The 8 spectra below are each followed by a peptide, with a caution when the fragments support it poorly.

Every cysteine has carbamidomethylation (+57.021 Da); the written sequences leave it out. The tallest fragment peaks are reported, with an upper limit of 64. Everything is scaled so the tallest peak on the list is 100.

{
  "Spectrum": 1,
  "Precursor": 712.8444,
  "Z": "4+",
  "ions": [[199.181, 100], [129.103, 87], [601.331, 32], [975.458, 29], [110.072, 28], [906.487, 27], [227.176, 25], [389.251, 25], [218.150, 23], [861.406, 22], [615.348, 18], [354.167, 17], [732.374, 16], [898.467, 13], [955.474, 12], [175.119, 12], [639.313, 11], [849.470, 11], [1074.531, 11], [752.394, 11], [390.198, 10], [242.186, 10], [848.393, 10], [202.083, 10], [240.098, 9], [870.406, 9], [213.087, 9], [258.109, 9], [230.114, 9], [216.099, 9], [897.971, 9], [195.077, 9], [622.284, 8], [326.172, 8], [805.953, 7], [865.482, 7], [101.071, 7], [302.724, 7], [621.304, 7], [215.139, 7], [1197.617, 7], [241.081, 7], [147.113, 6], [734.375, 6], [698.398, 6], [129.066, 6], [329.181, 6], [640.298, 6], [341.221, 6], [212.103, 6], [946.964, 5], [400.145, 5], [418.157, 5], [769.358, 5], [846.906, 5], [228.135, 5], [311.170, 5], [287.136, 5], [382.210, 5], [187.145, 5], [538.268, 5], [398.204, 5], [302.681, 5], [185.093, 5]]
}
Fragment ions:
- a_1, 101.071
- imm H, 110.072
- y_1, 175.119
- a_2, 230.114
- b_2-H2O, 240.098
- b_2-NH3, 241.081
- b_2, 258.109
- internal-ANT, 287.136
- internal-NTL-H2O, 311.170
- internal-PDL, 326.172
- internal-NTL, 329.181
- b_3-NH3, 354.167
- y_3, 389.251
- b_5-H2O, 538.268
- y_5, 601.331
- b_6-H2O, 639.313
- b_6-NH3, 640.298
- y_6, 732.374
- b_7-H2O, 752.394
- b_8-H2O, 865.482
- y_16-H3PO4 2+, 870.406
- y_8, 975.458
- y_9, 1074.531
Top candidate: QELANTLLKPS[+79.9663]TSSSHVNEMPDLTR 0.25; QELANTLLKPSTS[+79.9663]SSHVNEMPDLTR 0.20; QELANTLLKPSTSS[+79.9663]SHVNEMPDLTR 0.20; QELANTLLKPSTSSS[+79.9663]HVNEMPDLTR 0.15
The peaks do not settle the modification site.

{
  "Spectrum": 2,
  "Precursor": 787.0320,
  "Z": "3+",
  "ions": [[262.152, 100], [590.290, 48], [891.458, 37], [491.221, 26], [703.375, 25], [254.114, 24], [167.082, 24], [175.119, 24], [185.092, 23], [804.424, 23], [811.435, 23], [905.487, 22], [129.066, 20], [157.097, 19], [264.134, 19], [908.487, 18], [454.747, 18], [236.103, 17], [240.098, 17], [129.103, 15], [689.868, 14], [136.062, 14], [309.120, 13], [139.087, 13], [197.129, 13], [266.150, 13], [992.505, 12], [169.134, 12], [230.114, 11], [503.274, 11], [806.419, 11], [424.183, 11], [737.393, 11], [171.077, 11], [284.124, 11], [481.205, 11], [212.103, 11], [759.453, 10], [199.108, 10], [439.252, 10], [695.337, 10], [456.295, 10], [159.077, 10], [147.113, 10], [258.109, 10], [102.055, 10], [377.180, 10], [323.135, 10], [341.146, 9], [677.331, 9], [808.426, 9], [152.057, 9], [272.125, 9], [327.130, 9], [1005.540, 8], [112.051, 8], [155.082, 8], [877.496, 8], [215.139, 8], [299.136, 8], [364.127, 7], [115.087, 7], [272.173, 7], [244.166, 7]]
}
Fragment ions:
- imm E, 102.055
- y_1, 175.119
- y_8 2+, 454.747
- y_4, 456.295
- y_9 2+, 503.274
- b_7, 737.393
- b_8-H3PO4, 806.419
- y_7, 811.435
- y_8-NH3, 891.458
- b_9-H3PO4, 905.487
- y_8, 908.487
- y_9, 1005.540
Top candidate: APSRLPDS[+79.9663]VPSS[+79.9663]PPPEEPLAR 0.55; APSRLPDS[+79.9663]VPS[+79.9663]SPPPEEPLAR 0.25
The peaks do not settle the modification site.

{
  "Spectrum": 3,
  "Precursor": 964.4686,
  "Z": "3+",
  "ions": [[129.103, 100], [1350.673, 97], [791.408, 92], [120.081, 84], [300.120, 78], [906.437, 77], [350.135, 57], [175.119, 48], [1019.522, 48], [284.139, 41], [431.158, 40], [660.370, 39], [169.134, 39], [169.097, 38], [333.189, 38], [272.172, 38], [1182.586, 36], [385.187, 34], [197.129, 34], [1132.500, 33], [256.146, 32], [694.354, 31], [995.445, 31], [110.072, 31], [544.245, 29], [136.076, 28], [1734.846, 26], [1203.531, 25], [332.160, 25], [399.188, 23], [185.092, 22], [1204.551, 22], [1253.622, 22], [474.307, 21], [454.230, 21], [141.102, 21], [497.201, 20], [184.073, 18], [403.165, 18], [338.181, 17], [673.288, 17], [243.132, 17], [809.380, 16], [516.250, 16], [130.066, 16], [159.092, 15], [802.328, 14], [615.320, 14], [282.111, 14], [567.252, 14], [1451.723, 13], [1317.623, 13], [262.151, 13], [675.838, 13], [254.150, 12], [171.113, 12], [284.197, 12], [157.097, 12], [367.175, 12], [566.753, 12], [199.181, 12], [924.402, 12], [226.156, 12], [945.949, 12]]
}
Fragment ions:
- imm Y, 136.076
- imm W, 159.092
- a_2, 169.134
- y_1, 175.119
- b_2, 197.129
- y_2, 262.151
- internal-PSD-H2O, 282.111
- internal-PSD, 300.120
- internal-PAY, 332.160
- internal-PWT-H2O, 367.175
- internal-PWT, 385.187
- b_4, 399.188
- internal-PSDM, 431.158
- y_4, 474.307
- internal-PSDML, 544.245
- y_6, 660.370
- internal-PSDMLE, 673.288
- y_12 2+, 675.838
- y_7, 791.408
- y_8, 906.437
- y_9, 1019.522
- y_10, 1182.586
- y_11, 1253.622
- y_12, 1350.673
- y_13, 1451.723
- y_15, 1734.846
Top candidate: VPSDMLEEGAKPWTPAYIDMGEVISR 0.99
Formula: C128H199N31O41S2
Monoisotopic mass: 2890.3881 Da
Mass error: -1.4 ppm
Matched intensity: 49%
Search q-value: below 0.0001

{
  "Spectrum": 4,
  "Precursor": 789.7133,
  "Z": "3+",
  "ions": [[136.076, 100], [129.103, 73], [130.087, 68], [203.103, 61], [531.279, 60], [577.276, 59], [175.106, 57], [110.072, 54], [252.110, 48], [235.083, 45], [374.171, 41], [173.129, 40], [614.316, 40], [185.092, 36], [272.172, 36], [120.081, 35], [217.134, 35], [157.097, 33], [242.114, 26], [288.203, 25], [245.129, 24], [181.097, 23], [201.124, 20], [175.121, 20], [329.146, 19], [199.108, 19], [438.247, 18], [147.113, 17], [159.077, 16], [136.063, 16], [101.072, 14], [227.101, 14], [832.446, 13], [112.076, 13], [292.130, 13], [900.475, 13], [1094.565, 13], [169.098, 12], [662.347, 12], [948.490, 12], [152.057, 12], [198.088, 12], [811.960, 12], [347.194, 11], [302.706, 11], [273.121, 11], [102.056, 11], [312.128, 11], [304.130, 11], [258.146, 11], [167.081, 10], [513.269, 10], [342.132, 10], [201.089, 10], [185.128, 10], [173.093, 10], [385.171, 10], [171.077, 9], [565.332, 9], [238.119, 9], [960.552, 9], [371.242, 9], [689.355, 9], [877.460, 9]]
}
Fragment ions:
- imm E, 102.056
- imm H, 110.072
- imm F, 120.081
- y_1-H2O, 129.103
- y_1-NH3, 130.087
- y_1, 147.113
- a_2, 175.106
- b_2-H2O, 185.092
- b_2, 203.103
- b_3-H2O, 242.114
- y_2-H2O, 258.146
- internal-TGN, 273.121
- y_3, 347.194
- b_4, 374.171
- internal-PSAE, 385.171
- y_5-H2O, 513.269
- y_5, 531.279
- y_6-H3PO4, 614.316
- internal-PFETTL, 689.355
- y_9-H3PO4, 900.475
- y_11-H3PO4, 1094.565
Top candidate: TTGNPFETTLIGHSAKT[+79.9663]PSAEK 0.80; TTGNPFETTLIGHS[+79.9663]AKTPSAEK 0.05
The peaks do not settle the modification site.

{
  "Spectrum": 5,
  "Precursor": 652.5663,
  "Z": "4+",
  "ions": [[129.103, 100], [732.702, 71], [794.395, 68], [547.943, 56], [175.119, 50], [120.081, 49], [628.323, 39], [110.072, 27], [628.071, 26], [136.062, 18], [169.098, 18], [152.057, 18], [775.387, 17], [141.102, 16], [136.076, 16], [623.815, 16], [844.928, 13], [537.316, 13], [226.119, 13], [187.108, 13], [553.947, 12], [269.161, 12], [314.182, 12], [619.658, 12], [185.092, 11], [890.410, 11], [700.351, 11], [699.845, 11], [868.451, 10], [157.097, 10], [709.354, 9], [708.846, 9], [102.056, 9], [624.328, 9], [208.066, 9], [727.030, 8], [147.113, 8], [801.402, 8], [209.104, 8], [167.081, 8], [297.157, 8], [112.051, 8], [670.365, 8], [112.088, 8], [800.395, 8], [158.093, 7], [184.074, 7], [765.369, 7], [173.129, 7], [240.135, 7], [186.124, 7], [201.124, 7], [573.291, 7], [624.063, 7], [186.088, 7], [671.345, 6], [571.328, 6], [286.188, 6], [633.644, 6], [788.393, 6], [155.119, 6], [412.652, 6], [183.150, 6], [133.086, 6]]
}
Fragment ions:
- imm E, 102.056
- imm R-NH3, 112.088
- y_1-NH3, 158.093
- b_2-NH3, 169.098
- y_1, 175.119
- b_2, 186.124
- b_3-NH3, 226.119
- a_4, 286.188
- b_4-NH3, 297.157
- b_4, 314.182
- y_10 2+, 573.291
- prec-H3PO4 4+, 628.071
- prec-H3PO4 4+ isotope, 628.323
- y_13-H2O 2+, 699.845
- y_13-H2O 2+ isotope, 700.351
- y_13 2+, 708.846
- y_13 2+ isotope, 709.354
- y_21 3+, 765.369
- b_10, 868.451
- y_8, 890.410
Top candidate: KGGAPSLAADS[+79.9663]RPSSVRPEAAMSER 0.40; KGGAPSLAADSRPSS[+79.9663]VRPEAAMSER 0.20; KGGAPSLAADSRPS[+79.9663]SVRPEAAMSER 0.20; KGGAPS[+79.9663]LAADSRPSSVRPEAAMSER 0.05
The peaks do not settle the modification site.

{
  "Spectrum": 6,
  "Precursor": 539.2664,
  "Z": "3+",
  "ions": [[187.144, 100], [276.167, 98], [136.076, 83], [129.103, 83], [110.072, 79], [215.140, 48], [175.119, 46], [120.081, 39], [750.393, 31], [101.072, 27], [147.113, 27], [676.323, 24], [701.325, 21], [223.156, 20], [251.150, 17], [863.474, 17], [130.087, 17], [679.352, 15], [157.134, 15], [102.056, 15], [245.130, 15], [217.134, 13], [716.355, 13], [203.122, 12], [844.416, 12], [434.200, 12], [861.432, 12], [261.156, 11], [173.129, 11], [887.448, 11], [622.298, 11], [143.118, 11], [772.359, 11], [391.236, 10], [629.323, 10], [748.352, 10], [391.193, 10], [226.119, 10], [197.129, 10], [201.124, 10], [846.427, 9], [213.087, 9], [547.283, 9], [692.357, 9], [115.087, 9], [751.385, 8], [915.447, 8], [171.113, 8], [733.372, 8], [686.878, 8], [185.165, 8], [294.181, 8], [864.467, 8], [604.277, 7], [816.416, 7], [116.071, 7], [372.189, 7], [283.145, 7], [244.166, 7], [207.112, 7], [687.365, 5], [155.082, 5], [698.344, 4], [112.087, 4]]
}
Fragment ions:
- imm Q, 101.072
- imm E, 102.056
- imm R-NH3, 112.087
- imm F, 120.081
- imm Y, 136.076
- y_1, 175.119
- a_2, 187.144
- b_2-H2O, 197.129
- b_2, 215.140
- y_2, 276.167
- y_3, 391.193
- b_5, 629.323
- b_6-H2O, 698.344
- y_5, 701.325
- b_6, 716.355
- y_6, 772.359
- a_7, 816.416
- b_7, 844.416
- b_8, 915.447
Top candidate: LTREESQAYFDTR 0.90
Formula: C69H106N20O25
Monoisotopic mass: 1614.7638 Da
Mass error: +8.4 ppm
Matched intensity: 46%
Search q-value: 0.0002

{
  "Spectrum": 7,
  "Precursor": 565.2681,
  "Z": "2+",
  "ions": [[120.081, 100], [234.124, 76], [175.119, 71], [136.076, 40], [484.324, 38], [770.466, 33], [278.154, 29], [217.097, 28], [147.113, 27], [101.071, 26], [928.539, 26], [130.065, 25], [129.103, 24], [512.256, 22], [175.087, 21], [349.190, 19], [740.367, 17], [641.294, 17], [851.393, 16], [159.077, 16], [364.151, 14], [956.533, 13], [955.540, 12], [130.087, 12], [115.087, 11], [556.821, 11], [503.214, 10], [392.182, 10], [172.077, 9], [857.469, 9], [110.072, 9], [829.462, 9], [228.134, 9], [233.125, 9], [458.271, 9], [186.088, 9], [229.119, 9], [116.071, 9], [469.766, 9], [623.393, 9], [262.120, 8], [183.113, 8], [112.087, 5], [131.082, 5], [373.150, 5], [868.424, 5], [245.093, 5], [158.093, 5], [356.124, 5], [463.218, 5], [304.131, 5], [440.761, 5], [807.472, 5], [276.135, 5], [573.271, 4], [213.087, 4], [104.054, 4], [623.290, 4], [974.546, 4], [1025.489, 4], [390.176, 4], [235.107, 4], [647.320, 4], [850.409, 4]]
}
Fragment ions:
- imm Q, 101.071
- imm M, 104.054
- imm F, 120.081
- y_1-H2O, 129.103
- y_1-NH3, 130.087
- imm Y, 136.076
- y_1, 147.113
- internal-QV, 228.134
- internal-VE, 229.119
- a_2, 234.124
- internal-YA, 235.107
- b_2-NH3, 245.093
- b_2, 262.120
- internal-FQ, 276.135
- y_2, 278.154
- y_3, 349.190
- internal-EYA, 364.151
- b_3-NH3, 373.150
- b_3, 390.176
- internal-VEY, 392.182
- internal-VEYA, 463.218
- y_4, 512.256
- y_5-H2O, 623.290
- y_5, 641.294
- y_6, 740.367
- y_7-H2O, 850.409
- y_7-NH3, 851.393
- y_7, 868.424
Top candidate: NFQVEYAMK 0.99
Formula: C51H76N12O15S
Monoisotopic mass: 1128.5274 Da
Mass error: -5.1 ppm
Matched intensity: 53%
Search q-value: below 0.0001

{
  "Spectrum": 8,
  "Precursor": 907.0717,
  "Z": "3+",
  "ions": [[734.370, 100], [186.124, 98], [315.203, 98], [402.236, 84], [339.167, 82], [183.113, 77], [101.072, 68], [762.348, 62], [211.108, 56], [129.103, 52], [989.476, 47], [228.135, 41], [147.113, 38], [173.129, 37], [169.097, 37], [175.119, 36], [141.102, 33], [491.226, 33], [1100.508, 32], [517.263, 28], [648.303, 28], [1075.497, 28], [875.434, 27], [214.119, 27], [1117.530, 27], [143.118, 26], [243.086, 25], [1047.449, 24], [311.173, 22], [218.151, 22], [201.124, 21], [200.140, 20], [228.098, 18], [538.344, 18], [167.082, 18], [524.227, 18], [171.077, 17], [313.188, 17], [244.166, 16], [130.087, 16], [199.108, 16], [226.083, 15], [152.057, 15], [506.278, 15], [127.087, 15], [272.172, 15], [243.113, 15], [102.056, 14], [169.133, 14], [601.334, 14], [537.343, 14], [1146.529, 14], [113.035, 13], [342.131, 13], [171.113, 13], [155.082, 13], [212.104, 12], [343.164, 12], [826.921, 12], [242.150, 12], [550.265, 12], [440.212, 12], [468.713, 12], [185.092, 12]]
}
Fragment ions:
- imm Q, 101.072
- y_1-H2O, 129.103
- y_1-NH3, 130.087
- y_1, 147.113
- y_2-H2O, 200.140
- y_2-NH3, 201.124
- b_2-H3PO4, 211.108
- y_2, 218.151
- internal-PSK, 313.188
- y_3, 315.203
- b_3-H3PO4, 339.167
- y_4, 402.236
- b_4-H3PO4, 440.212
- y_5, 517.263
- b_9-H3PO4 2+, 524.227
- y_10-H2O 2+, 550.265
- y_6, 648.303
- y_7, 762.348
- y_8, 875.434
- y_9, 989.476
- b_9-H3PO4, 1047.449
- y_10-NH3, 1100.508
- y_10, 1117.530
- b_10-H3PO4, 1146.529
Top candidate: [+42.0106]-S[+79.9663]VQTS[+79.9663]PSKQVTSGIQNLNMDSPAK 0.80; [+42.0106]-S[+79.9663]VQTSPS[+79.9663]KQVTSGIQNLNMDSPAK 0.10
The peaks do not settle the modification site.

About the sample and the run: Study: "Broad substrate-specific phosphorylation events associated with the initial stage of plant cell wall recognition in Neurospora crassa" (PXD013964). The biological material was derived from Neurospora crassa. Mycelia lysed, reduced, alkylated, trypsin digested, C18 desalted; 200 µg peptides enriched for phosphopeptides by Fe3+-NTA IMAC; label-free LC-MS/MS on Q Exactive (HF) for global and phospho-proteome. The enzyme used for digestion was trypsin.